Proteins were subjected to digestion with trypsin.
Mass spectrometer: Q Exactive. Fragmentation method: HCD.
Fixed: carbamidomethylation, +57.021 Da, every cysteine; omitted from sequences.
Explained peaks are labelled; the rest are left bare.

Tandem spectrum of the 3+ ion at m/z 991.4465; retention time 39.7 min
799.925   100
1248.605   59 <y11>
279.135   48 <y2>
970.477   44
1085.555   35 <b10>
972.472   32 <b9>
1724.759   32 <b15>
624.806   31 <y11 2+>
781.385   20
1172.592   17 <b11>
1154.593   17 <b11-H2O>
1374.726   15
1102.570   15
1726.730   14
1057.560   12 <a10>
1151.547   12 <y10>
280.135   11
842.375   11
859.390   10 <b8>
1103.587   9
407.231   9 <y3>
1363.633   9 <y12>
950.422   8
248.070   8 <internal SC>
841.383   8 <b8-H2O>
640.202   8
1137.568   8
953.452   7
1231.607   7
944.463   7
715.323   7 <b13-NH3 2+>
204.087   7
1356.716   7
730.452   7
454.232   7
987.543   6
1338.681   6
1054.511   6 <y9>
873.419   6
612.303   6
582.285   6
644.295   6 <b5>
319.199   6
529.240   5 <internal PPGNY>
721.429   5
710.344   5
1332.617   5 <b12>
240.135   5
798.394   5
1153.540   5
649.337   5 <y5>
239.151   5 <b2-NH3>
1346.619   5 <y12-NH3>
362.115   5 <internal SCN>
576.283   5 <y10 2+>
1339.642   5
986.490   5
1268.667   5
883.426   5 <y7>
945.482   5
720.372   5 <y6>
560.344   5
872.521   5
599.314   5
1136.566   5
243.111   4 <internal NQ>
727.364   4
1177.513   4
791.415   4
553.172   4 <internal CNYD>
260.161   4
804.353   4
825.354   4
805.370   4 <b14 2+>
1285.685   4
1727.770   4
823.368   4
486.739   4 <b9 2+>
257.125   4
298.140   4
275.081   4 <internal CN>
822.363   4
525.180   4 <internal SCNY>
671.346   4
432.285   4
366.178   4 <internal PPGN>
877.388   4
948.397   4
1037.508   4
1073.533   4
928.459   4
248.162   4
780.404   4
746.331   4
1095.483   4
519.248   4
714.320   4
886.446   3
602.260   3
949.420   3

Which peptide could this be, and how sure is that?
* VRCNNGGTIISCNYDPPGNYANQKPY	strong, 90%

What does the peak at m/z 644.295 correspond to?
m/z 644.295 = b5; the first 5 residues (VRCNN), charge 1+.